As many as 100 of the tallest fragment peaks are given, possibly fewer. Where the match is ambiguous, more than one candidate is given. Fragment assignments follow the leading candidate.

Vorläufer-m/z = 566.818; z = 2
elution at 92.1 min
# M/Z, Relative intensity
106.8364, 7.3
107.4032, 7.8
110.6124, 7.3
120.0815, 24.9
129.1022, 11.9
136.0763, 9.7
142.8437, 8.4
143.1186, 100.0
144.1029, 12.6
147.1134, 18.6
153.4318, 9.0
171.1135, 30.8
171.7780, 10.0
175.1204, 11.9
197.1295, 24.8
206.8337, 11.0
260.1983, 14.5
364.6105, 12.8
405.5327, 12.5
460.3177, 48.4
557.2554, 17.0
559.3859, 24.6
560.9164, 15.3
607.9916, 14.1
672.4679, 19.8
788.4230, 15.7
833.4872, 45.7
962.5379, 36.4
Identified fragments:
  147.11 y1 +K
  260.20 y2 +L
  460.32 y4 +SI
  559.39 y5 +V
  672.47 y6 +L
  833.49 y7 +C[Carboxymethyl]
  962.54 y8 +E
  171.11 b2 +GL
  129.10 y1-H2O
  143.12 a2
ID: GLEC[Carboxymethyl]LVSILK (prob. 0.99)
PTMs: carboxymethylation on C4
Molecular formula: C50H89N11O16S
Explained intensity: 60%
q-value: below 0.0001
Order taken from the database: G1-L2, S7-I8

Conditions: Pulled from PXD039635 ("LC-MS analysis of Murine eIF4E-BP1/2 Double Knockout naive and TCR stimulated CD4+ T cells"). organism=Mus musculus. The sample: material: CD4+ T cells. Protease used: trypsin. Acquired on Orbitrap Fusion.